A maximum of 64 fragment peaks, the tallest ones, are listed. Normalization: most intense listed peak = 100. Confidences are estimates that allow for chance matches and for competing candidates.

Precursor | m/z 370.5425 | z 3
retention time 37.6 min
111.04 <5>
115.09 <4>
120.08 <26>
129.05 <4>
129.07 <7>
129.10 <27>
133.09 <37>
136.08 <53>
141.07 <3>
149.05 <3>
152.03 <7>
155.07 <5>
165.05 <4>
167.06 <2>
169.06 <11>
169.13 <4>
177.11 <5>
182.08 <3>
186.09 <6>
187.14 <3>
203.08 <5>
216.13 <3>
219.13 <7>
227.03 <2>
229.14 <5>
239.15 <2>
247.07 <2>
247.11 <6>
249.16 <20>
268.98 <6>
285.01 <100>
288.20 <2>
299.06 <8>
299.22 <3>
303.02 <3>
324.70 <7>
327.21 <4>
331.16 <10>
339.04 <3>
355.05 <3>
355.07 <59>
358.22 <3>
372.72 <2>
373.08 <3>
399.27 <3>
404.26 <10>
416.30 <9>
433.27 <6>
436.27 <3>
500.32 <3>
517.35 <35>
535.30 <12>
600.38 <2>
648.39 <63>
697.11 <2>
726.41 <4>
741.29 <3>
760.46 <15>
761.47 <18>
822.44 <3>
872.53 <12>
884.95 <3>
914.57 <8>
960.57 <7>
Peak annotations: y2 +RL 288.20, y3 +K 416.30, y4 +T 517.35, y5 +M 648.39, y5++ 324.70, y6 +I 761.47, b2 +GQ 186.09, y3-NH3 399.27, y4-NH3 500.32, y6-NH3++ 372.72, b2-NH3 169.06, imm Y 136.08
Sequence: GQYIMTKRL
Confidence: 0.99
PTMs: none | Formula: C49H84N14O13S | Calculated monoisotopic mass: 1108.6063 Da | Mass error: -0.6 ppm | Intensity explained: 30% | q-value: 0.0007 | Protein: E3 ubiquitin-protein ligase Mdm2 (MDM2, Q00987) | Neutral mass: 1108.606 Da

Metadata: Origin (species): Homo sapiens. These are peptides measured without any protease digest. Data were collected on orbitrap.